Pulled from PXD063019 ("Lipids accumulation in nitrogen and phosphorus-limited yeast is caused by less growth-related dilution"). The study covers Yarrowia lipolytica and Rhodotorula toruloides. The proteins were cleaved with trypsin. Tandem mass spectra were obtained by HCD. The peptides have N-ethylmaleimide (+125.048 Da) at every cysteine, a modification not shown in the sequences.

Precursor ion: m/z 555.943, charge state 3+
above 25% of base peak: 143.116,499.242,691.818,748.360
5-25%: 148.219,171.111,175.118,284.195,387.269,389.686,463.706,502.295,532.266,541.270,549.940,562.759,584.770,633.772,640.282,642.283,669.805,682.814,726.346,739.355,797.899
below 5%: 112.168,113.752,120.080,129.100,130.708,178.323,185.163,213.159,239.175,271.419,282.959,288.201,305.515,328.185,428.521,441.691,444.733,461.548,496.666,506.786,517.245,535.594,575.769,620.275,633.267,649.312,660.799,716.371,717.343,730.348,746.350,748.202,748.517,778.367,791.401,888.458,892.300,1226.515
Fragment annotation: 175.118 y1 +R, 288.201 y2 +I, 387.269 y3 +V, 502.295 y4 +D, 791.401 y7 +GTM, 888.458 y8 +P, 444.733 y8²⁺, 584.770 y10²⁺ +LE(ca), 642.283 y11²⁺ +D, 691.818 y12²⁺ +V, 461.548 y12³⁺, 748.360 y13²⁺ +L, 499.242 y13³⁺, 797.899 y14²⁺ +V, 532.266 y14³⁺, 171.111 b2 +AV, 284.195 b3 +L, 778.367 b7, 716.371 y6-H2O, 575.769 y10-H2O²⁺, 633.267 y11-H2O²⁺, 633.772 y11-NH3²⁺, 682.814 y12-H2O²⁺, 739.355 y13-H2O²⁺, 143.116 a2, 549.940 p-H2O³⁺, 185.163 internal-VL-CO, 213.159 internal-VL, 328.185 internal-LVD
Interpretation: AVLVDLEPGTMDVIR + a calcium ion in place of two protons (+37.947 Da) (site open)
Conf.: 90%
Other contenders: none found
Precursor neutral mass: 1664.807 Da